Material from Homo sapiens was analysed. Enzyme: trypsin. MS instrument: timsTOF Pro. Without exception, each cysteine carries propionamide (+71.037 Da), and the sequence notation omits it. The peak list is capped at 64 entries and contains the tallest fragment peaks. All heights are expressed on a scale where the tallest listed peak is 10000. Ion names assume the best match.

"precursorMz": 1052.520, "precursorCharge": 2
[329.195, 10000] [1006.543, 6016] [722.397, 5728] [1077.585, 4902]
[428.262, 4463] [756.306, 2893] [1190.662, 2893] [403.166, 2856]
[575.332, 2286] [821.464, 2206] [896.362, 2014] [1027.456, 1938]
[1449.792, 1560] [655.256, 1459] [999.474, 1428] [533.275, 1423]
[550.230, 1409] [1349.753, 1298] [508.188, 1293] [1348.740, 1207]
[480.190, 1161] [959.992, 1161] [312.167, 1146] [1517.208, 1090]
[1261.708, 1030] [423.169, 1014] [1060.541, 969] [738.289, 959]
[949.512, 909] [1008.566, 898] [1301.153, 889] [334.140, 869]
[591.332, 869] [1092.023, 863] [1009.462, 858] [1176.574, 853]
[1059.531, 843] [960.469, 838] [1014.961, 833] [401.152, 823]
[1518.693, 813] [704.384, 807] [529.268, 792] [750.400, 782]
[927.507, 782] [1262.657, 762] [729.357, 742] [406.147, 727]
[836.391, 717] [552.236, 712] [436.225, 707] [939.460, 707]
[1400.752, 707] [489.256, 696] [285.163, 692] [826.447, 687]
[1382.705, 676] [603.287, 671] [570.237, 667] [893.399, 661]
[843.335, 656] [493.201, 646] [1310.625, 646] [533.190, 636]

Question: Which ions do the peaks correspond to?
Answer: 329.195: y3; 428.262: y4; 575.332: y5; 722.397: y6; 821.464: y7; 1006.543: y9; 1077.585: y10; 1190.662: y11; 1261.708: y12; 1348.740: y13; 1449.792: y14; 334.140: b3; 508.188: b4; 655.256: b5; 756.306: b6; 843.335: b7; 1027.456: b9; 312.167: y3-NH3; 738.289: b6-H2O; 896.362: b8-H2O; 480.190: a4; 423.169: internal-CFT; 570.237: internal-FCFT; 1349.753: y13 iso1

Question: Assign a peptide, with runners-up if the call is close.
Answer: DAFCFTSALAGQVFFVPGR, 99%

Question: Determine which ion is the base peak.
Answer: That's y3 at m/z 329.195, in other words the last 3 residues (PGR), charge 1+.